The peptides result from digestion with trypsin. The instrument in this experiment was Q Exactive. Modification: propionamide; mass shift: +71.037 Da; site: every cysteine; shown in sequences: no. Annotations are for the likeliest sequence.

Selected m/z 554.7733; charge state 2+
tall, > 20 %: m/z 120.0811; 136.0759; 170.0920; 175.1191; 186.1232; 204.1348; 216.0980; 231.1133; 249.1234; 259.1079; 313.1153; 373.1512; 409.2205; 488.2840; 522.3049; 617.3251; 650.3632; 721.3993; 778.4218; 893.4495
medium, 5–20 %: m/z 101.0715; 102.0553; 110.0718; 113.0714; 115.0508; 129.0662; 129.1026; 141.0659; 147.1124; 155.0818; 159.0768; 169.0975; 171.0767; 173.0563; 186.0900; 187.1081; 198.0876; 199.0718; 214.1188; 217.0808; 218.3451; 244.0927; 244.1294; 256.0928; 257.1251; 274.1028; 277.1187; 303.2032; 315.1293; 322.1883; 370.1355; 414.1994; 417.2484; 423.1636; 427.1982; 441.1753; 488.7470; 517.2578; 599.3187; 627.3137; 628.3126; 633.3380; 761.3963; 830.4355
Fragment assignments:
mz,ion
175.1191,y1+ +R
322.1883,y2+ +F
409.2205,y3+ +S
522.3049,y4+ +L
650.3632,y5+ +Q
721.3993,y6+ +A
778.4218,y7+ +G
893.4495,y8+ +D
115.0508,b2+ +GG
216.0980,b3+ +T
633.3380,y5-NH3+
761.3963,y7-NH3+
488.7470,y9-H2O++
517.2578,y10-H2O++
198.0876,b3-H2O+
313.1153,b4-H2O+
370.1355,b5-H2O+
441.1753,b6-H2O+
129.0662,GA internal
141.0659,GT-H2O internal
159.0768,GT internal
173.0563,DG internal
199.0718,TD-H2O internal
217.0808,TD internal
244.0927,DGA internal
256.0928,GTD-H2O internal
257.1251,GAQ internal
274.1028,GTD internal
101.0715,imm Q
120.0811,imm F
Proposed peptides:
- GGTDGAQLSFR [0.99]
Mods: none
Formula: C46H73N15O17
Calculated mass: 1107.5309 Da
Mass error: +1.0 ppm